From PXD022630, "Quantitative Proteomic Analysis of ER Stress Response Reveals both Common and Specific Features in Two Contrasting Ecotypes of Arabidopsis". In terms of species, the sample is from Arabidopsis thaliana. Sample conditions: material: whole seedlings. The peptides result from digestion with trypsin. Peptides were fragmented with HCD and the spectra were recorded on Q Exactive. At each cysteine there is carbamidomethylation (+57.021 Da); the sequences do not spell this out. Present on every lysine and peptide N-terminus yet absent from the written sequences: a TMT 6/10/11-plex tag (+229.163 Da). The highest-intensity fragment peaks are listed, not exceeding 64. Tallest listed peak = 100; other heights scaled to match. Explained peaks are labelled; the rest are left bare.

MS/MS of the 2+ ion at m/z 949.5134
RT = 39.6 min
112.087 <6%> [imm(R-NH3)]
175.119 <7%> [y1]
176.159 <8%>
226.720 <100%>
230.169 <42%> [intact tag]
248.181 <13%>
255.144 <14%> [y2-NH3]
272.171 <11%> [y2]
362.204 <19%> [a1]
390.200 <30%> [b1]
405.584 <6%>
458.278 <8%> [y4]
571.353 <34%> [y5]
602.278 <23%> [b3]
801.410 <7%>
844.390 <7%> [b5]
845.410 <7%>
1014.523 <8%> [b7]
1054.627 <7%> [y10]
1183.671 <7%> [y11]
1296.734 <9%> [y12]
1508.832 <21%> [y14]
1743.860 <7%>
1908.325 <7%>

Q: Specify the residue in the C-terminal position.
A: R, arginine.

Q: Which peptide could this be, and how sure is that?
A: CPDIEVAVVDISVPR
Probability correct: 99%
Next best: n/a